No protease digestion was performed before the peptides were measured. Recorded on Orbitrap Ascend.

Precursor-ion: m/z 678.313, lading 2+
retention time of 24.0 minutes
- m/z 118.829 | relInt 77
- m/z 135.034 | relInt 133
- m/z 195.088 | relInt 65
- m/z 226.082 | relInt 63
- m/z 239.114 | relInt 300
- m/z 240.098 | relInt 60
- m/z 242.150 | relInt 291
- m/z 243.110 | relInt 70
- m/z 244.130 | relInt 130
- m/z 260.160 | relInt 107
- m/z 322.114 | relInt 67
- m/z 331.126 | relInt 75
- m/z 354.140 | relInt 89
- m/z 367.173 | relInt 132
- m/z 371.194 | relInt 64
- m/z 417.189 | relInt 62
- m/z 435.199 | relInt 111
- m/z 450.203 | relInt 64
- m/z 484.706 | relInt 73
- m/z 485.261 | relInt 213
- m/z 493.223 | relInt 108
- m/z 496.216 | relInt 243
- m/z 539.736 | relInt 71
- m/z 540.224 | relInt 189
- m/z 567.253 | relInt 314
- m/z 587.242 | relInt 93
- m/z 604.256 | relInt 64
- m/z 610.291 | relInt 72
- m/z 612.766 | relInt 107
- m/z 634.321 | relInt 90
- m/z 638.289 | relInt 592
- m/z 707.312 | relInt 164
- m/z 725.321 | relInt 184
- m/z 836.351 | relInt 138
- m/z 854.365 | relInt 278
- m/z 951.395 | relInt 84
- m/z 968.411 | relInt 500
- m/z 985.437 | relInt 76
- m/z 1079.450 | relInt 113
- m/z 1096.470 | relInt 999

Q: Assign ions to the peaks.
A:
mz,ion
239.114,b2+
242.150,y2-H2O+
243.110,internal NQ
260.160,y2+
331.126,internal SEN
367.173,b3+
371.194,y3-NH3+
484.706,b9++
496.216,b4+
539.736,b10-H2O++
540.224,b10-NH3++
567.253,b5+
604.256,b11-NH3++
610.291,a6+
612.766,b11++
638.289,b6+
707.312,b7-H2O+
725.321,b7+
836.351,b8-H2O+
854.365,b8+
968.411,b9+
1079.450,b10-NH3+
1096.470,b10+

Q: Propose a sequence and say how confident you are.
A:
  THQEAASENQQL, high